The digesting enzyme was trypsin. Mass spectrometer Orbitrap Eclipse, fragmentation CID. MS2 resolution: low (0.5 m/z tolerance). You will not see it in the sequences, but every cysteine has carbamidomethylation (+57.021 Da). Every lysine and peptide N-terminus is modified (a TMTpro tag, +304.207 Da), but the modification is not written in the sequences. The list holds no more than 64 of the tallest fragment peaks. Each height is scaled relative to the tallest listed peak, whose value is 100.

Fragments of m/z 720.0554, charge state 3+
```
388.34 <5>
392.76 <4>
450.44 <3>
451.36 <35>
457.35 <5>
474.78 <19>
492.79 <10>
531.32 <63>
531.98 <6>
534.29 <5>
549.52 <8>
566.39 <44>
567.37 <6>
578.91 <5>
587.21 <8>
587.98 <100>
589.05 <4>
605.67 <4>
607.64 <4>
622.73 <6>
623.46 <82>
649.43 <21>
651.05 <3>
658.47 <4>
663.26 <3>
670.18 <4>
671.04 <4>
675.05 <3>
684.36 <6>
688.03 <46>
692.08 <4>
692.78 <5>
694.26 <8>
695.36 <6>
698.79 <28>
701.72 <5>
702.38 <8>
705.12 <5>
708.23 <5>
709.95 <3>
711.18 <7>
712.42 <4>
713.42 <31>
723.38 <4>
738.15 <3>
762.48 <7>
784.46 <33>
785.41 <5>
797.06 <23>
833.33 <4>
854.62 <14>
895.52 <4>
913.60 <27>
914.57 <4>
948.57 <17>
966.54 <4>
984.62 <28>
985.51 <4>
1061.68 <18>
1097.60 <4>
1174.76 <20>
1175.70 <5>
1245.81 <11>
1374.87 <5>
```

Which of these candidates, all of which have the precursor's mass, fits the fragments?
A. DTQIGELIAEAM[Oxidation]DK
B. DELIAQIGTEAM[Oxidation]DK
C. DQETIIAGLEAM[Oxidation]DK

Answer: A

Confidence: near certain, 99%
Labelled peaks: y1+ (451.36), y2+ (566.39), y3+ (713.42), y4+ (784.46), y4++ (392.76), y5+ (913.60), y5++ (457.35), y6+ (984.62), y6++ (492.79), y7+ (1097.60), y7++ (549.52), y10++ (698.79), b3+ (649.43), b4+ (762.48), b6+ (948.57), b6++ (474.78), b7+ (1061.68), b7++ (531.32), b8+ (1174.76), b8++ (587.98), b9+ (1245.81), b9++ (623.46), b10+ (1374.87), b10++ (688.03), b12++ (797.06), b13++ (854.62), y5-H2O+ (895.52), y6-H2O+ (966.54), b8-H2O++ (578.91), y2+ iso1 (567.37), y4+ iso1 (785.41), y5+ iso1 (914.57), y6+ iso1 (985.51), b8+ iso1 (1175.70)